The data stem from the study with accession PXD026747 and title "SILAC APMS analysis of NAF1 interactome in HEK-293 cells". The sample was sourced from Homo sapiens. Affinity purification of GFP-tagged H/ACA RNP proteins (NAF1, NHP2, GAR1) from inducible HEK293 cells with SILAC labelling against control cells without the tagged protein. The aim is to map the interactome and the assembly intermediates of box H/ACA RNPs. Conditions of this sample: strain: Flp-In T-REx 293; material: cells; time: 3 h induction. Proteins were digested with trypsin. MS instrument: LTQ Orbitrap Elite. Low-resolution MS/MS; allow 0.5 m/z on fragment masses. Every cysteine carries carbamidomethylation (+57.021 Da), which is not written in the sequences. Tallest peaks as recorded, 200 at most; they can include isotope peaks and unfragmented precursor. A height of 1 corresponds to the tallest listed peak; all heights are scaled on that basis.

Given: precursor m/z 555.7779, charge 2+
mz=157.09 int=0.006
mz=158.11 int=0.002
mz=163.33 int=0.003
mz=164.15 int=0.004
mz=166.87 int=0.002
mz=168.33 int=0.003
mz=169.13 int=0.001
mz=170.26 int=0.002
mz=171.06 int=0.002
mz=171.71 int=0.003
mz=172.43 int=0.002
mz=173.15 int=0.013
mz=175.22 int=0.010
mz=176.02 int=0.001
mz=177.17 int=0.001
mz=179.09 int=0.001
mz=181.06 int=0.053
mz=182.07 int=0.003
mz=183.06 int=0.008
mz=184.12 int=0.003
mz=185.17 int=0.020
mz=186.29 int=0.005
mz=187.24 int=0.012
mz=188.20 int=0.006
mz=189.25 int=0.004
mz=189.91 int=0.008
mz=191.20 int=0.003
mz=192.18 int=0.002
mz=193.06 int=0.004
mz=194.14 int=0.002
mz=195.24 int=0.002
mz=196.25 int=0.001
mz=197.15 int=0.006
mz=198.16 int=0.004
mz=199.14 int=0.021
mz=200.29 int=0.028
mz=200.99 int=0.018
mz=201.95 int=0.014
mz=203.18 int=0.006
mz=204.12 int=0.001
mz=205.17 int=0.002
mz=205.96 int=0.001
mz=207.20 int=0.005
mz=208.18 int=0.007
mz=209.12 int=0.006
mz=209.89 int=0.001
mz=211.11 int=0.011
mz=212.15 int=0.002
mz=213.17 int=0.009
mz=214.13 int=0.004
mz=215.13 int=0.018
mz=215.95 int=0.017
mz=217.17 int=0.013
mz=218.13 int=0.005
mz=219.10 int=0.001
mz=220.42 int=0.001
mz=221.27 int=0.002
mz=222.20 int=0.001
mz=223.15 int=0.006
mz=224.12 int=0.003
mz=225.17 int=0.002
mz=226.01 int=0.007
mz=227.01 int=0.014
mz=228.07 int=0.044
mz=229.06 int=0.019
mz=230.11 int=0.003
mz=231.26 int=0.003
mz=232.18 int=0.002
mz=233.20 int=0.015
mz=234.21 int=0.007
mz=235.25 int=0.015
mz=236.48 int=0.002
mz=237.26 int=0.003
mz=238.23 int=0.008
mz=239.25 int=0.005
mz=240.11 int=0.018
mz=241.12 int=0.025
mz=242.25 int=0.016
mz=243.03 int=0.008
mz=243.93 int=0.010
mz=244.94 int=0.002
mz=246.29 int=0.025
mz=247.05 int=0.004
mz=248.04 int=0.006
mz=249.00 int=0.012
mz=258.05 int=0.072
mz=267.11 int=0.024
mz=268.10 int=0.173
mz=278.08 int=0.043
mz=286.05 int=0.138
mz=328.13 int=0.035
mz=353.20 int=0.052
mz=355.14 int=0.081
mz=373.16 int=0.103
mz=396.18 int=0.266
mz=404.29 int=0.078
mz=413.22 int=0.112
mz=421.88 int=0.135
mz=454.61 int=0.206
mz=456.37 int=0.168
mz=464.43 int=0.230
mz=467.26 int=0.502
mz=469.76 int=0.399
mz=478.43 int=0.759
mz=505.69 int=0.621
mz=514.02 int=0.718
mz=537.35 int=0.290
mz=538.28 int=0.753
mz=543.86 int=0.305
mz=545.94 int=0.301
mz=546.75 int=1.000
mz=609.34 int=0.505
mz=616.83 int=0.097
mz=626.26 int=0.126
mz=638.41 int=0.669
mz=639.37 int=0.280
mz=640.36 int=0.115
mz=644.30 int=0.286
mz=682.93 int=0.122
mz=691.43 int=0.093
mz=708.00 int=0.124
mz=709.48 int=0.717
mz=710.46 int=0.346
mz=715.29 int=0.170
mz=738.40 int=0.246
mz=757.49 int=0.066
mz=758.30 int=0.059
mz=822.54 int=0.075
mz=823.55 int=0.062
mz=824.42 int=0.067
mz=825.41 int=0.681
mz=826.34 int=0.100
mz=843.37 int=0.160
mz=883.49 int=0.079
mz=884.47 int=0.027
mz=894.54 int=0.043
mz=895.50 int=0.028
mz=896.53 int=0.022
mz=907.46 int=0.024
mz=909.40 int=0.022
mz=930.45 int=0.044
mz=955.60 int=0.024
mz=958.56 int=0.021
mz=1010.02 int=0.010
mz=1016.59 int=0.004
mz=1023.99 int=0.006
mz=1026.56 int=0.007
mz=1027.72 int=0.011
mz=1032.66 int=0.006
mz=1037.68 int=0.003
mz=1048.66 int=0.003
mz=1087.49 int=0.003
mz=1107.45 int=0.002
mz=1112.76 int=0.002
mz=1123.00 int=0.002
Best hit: DGLSEAAAQSR(+6.02) - 0.99
Theoretical neutral mass: 1109.5408 Da
Mass error: +0.4 ppm
Intensity explained: 43%
Cleavages seen: 9 of 10
Protein: Bifunctional coenzyme A synthase (COASY, Q13057)
Position in protein: 504-514
Protein's organism: Homo sapiens
Fragment matches:
prec-H2O^2 546.75
y5 538.28
y8 825.41
y6 609.34
y4 467.26
y9^2 469.76
b7 644.30
y3 396.18
y7 738.40
b3-H2O or y2 268.10
b8 715.29
b9 843.37
b3 286.05
b7-H2O 626.26
y8^2 413.22
b4 373.16
b4-H2O 355.14
y8-H2O^2 404.29
a3 258.05
y1 181.06
b10 930.45